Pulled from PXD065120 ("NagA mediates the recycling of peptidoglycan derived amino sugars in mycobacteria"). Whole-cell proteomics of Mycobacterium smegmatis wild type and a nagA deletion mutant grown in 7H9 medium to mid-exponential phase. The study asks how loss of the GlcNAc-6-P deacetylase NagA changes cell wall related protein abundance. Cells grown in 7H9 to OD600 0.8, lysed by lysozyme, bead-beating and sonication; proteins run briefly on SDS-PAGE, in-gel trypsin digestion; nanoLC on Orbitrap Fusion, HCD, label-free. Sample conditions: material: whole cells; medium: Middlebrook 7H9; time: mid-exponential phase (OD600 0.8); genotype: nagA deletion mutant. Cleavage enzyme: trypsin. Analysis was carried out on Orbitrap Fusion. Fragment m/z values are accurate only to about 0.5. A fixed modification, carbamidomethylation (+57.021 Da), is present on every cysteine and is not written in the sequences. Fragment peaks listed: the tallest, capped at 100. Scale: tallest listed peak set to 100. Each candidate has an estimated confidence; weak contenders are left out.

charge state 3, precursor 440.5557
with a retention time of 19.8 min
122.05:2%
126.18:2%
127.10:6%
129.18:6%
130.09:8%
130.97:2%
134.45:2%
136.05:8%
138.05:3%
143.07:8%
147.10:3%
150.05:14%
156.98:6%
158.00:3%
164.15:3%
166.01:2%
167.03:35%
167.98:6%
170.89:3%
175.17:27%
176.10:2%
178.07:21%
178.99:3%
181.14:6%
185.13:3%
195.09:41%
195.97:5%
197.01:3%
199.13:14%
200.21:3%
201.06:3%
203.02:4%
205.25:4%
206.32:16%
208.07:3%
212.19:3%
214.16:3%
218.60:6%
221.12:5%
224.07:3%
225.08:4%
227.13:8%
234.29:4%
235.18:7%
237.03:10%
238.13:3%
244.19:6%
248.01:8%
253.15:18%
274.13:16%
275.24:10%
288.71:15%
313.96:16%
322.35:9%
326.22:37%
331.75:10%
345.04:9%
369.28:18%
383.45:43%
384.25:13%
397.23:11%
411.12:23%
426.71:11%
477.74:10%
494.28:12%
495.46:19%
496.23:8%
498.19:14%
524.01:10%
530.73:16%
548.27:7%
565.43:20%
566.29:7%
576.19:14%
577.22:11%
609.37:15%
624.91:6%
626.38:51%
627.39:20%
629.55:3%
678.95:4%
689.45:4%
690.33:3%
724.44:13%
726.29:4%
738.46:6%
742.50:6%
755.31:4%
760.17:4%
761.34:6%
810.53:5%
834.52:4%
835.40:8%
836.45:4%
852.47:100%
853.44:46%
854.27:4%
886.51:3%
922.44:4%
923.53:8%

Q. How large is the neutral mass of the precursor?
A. That works out to 1318.645 Da: (m/z − 1.00728) × 3.

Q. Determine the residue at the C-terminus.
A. K, lysine.

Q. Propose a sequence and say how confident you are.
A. AAMGHPEPERPK
Probability correct: 0.99

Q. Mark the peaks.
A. 147.10 [y1], 244.19 [y2], 626.38 [y5], 313.96 [y5^2], 755.31 [y6], 852.47 [y7], 426.71 [y7^2], 495.46 [y8^2], 524.01 [y9^2], 624.91 [y11^2], 143.07 [b2], 274.13 [b3], 565.43 [b6], 130.09 [y1-NH3], 227.13 [y2-NH3], 609.37 [y5-NH3], 566.29 [b6+i], 627.39 [y5+i], 853.44 [y7+i]

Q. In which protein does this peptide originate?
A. Molybdopterin molybdenumtransferase (MSMEG_0862, A0QQS7), residues 317 to 328 (not unique: other genes encoding it, 1).

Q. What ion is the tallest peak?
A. The peak at m/z 852.47 is the ion y7, which here means the last 7 residues (PEPERPK), charge 1+.